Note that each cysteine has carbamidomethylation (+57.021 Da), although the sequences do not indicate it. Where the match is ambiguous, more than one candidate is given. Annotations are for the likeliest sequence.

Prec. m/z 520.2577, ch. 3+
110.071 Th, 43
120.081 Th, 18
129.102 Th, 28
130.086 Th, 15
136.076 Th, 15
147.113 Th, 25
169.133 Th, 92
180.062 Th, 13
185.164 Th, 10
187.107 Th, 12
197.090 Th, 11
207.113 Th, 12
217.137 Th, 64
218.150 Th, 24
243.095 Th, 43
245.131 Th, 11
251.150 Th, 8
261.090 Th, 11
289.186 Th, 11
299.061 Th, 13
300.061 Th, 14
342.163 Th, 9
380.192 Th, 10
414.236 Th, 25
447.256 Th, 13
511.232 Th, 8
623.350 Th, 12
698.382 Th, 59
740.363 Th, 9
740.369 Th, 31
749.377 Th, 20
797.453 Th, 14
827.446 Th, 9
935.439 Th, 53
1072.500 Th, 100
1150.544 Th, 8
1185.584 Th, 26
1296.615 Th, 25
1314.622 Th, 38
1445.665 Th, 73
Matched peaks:
m/z 147.113: y1
m/z 218.150: y2
m/z 289.186: y3
m/z 447.256: y5
m/z 749.377: y9
m/z 935.439: y11
m/z 1072.500: y12
m/z 1185.584: y13
m/z 1314.622: y14
m/z 1445.665: y15
m/z 245.131: b2
m/z 129.102: y1-H2O
m/z 130.086: y1-NH3
m/z 1296.615: y14-H2O
m/z 217.137: a2
m/z 251.150: internal-LH
m/z 261.090: internal-ME
m/z 380.192: internal-ELH
m/z 511.232: internal-MELH
m/z 110.071: immonium H
Match: LMELHGEGGSTSAAAK
Reliability: 99%
Mods: none
Elemental formula: C64H107N19O24S
Calculated monoisotopic mass: 1557.7457 Da
Mass error: +3.6 ppm
Explained intensity: 59%
Bond coverage: 10 of 15
Protein's organism: Danio rerio

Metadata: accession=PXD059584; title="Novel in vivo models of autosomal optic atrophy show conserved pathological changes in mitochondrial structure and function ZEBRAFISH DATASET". Organism(s): Danio rerio. Sample conditions: material: larval heads. Digestion was done with trypsin. Data acquired on Q Exactive. The software merged each recognised isotope cluster into one peak at charge 1.